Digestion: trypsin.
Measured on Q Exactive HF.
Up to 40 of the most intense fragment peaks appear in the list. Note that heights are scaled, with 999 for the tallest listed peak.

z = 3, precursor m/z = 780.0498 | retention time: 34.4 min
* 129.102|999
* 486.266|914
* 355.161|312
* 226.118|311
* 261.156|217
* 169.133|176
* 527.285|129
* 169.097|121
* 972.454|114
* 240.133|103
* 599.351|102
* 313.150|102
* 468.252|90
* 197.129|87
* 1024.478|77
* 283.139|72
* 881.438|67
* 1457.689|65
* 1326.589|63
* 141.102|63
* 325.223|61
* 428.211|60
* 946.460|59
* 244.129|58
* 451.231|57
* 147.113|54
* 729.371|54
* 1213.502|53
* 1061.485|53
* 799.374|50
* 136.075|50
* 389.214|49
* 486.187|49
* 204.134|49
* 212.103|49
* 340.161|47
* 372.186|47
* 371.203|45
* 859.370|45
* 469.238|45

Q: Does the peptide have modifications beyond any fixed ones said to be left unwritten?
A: None.

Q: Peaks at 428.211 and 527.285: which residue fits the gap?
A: Peak-to-peak difference 99.074; matches valine (V), residue mass 99.068.

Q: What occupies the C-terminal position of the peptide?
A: Lysine, i.e. K.

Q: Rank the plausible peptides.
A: SDKPVPAADPNGKDSMEIPQGGK
Estimated probability: 99%

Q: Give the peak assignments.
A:
- 129.102: y1-H2O
- 147.113: y1
- 204.134: y2
- 240.133: internal-PAA
- 244.129: y3-NH3
- 261.156: y3
- 283.139: internal-PQG
- 313.150: b3-H2O
- 325.223: internal-KPV
- 340.161: internal-PQGG
- 355.161: internal-PAAD
- 371.203: y4-H2O
- 372.186: y4-NH3
- 389.214: y4
- 428.211: b4
- 469.238: y5-NH3
- 486.266: y5
- 527.285: b5
- 599.351: y6
- 881.438: b9
- 946.460: y9
- 1061.485: y10
- 1457.689: y14

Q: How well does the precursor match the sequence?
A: The m/z should be 780.0496 in theory, so the error is +0.2 ppm.